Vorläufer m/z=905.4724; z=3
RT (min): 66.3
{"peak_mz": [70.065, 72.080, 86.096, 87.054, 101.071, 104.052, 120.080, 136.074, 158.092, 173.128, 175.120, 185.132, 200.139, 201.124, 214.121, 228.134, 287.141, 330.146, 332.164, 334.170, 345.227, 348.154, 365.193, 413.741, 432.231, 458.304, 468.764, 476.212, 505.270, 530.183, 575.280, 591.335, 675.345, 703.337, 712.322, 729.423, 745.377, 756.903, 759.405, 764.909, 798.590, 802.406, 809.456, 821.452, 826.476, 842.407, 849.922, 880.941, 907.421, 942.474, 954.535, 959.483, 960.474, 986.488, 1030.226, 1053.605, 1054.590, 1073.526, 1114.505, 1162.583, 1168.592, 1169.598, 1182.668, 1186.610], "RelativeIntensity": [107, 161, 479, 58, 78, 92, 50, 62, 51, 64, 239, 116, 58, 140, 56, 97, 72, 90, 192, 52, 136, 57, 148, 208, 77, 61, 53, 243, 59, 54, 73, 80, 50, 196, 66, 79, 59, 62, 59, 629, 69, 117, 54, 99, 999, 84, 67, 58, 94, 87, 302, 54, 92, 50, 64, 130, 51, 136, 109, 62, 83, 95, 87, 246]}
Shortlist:
- SIMVNDSLVNIPSYQVQPGDVIGIR: near certain
Modified residues: none
Formula: C119H196N32O38S
Calculated mass: 2713.4109 Da
Precursor error: -5.7 ppm
Explained intensity: 75%
Cleavages seen: 13 of 24
From protein: Small ribosomal subunit protein uS4 (rpsD, G4STJ5)
Residues: 122-146
Stretches of unproven order: S1-I2, V4-V9, P12-Y14, G19-V21, G23-I24
Annotated peaks: {"y1": 175.120, "y3": 345.227, "y4": 458.304, "y7": 729.423, "y8": 826.476, "y8(2+)": 413.741, "y9": 954.535, "y10": 1053.605, "y11(2+)": 591.335, "y14(2+)": 764.909, "y15(2+)": 821.452, "b2": 201.124, "b3": 332.164, "b9": 959.483, "b10": 1073.526, "b11": 1186.610, "y1-NH3": 158.092, "y8-NH3": 809.456, "y9-H2O(2+)": 468.764, "b8-H2O": 842.407, "b11-H2O": 1168.592, "b11-NH3": 1169.598, "a2": 173.128, "internal NI-CO": 200.139, "internal NI": 228.134, "internal PSY-H2O": 330.146, "internal PSY": 348.154, "internal PSYQ": 476.212, "internal PSYQV": 575.280, "internal PSYQVQ": 703.337, "imm. P": 70.065, "imm. V": 72.080, "imm. L/I": 86.096, "imm. N": 87.054, "imm. Q": 101.071, "imm. M": 104.052, "imm. Y": 136.074}

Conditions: The sample was obtained from Methylotuvimicrobium alcaliphilum 20Z. The sample: material: cells; medium: Pi medium with methane. Protein cleavage by trypsin. MS/MS acquired on 6550 iFunnel Q-TOF LC/MS.